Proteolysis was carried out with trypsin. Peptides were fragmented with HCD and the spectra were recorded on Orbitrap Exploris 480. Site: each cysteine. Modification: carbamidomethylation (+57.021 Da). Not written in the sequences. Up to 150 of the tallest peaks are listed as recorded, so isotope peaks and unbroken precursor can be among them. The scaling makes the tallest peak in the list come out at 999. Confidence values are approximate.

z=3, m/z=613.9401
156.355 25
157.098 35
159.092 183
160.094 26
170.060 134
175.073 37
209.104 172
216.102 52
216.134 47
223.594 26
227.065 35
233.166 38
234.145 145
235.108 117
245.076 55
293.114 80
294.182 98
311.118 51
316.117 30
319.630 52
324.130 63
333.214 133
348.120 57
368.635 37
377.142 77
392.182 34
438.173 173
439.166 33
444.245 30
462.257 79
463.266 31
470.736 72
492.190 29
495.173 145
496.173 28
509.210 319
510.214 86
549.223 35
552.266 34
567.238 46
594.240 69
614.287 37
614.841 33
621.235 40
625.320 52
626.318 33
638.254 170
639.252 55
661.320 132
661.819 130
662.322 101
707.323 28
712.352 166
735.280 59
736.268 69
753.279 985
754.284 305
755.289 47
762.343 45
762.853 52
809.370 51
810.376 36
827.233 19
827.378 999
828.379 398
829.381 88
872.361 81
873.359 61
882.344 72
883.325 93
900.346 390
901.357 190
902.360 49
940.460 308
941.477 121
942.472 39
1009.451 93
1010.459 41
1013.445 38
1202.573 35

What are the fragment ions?
m/z 827.378: y(7)
m/z 753.279: b(7)
m/z 828.379: y(7) isotope
m/z 900.346: b(8)
m/z 509.210: b(5)
m/z 940.460: y(8)
m/z 754.284: b(7) isotope
m/z 438.173: b(4)
m/z 209.104: b(2)
m/z 638.254: b(6)
m/z 712.352: y(6)
m/z 234.145: y(2)
m/z 495.173: internal N[Deamidated]SYE
m/z 333.214: y(3)
m/z 883.325: b(8)-NH3
m/z 829.381: y(7) 2nd isotope
m/z 510.214: b(5) isotope
m/z 293.114: internal YE
m/z 462.257: y(4)
m/z 377.142: b(7)^2+
m/z 470.736: y(8)^2+
m/z 882.344: b(8)-H2O
m/z 324.130: b(3)
m/z 245.076: internal ED
m/z 639.252: b(6) isotope
m/z 319.630: b(6)^2+
m/z 625.320: y(5)
m/z 809.370: y(7)-H2O
m/z 311.118: b(6)-NH3^2+
m/z 216.134: y(2)-H2O
m/z 755.289: b(7) 2nd isotope
m/z 368.635: b(7)-NH3^2+
m/z 810.376: y(7)-H2O isotope
m/z 227.065: internal ED-H2O
m/z 392.182: internal YEV
m/z 626.318: y(5) isotope
m/z 316.117: internal AED
m/z 444.245: y(4)-H2O
m/z 496.173: internal N[Deamidated]SYE isotope

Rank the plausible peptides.
HADNAEDFLN[Deamidated]SYEVSK (99%)

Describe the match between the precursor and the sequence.
The calculated value is m/z 613.9392, and the resulting error is +1.4 ppm.